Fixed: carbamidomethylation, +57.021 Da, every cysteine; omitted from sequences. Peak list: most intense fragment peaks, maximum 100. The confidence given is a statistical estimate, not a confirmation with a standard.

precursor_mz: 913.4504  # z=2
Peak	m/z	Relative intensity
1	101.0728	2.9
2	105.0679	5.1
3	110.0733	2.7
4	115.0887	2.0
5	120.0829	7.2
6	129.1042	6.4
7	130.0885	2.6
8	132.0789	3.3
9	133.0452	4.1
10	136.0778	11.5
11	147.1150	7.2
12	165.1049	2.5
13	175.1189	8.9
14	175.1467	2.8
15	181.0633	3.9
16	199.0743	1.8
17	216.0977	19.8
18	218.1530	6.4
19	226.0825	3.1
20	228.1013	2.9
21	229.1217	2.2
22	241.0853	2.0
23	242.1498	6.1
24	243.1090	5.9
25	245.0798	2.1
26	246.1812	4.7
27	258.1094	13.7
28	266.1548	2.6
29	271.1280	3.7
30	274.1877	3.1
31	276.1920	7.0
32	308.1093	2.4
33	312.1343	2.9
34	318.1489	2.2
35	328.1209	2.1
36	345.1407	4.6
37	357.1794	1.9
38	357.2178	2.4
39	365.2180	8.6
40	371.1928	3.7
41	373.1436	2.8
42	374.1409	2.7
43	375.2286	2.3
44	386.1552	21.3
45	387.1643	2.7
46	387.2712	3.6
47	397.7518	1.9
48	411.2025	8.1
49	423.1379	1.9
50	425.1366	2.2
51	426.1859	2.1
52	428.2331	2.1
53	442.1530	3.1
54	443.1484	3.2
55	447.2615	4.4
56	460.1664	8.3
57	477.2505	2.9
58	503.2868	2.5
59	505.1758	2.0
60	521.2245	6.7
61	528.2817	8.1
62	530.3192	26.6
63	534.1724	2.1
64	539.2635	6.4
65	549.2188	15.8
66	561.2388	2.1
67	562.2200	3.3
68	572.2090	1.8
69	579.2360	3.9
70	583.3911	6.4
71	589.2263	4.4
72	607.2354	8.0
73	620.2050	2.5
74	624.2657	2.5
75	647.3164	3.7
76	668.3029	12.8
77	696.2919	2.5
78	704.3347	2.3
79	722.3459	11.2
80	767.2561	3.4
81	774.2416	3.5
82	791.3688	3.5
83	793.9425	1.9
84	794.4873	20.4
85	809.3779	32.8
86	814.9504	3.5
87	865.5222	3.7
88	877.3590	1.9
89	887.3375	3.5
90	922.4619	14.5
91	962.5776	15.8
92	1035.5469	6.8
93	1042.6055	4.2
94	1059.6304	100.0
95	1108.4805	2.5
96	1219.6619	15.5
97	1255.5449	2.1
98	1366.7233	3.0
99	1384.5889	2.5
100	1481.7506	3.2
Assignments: 175.12 y1 +R, 274.19 y2 +V, 387.27 y3 +L, 583.39 y5 +PV, 794.49 y7 +PN, 865.52 y8 +A, 962.58 y9 +P, 1059.63 y10 +P, 530.32 y10++, 1219.66 y11 +C, 1366.72 y12 +F, 1481.75 y13 +D, 216.10 b2 +SQ, 345.14 b3 +E, 460.17 b4 +D, 607.24 b5 +F, 1042.61 y10-NH3, 199.07 b2-NH3, 442.15 b4-H2O, 589.23 b5-H2O, 258.11 QE internal, 120.08 Imm-F
Potential peptides:
  SQEDFCPPAPNPVLVR, probability 0.99
PTMs: only the fixed ones
Error: +1.8 ppm
Cleavages seen: 12 of 15
Measured neutral mass: 1824.886 Da

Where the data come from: The biological source of the sample is Homo sapiens. Sample details: material: ejaculated spermatozoa. The proteins underwent trypsin digestion. Which fragmentation method? HCD.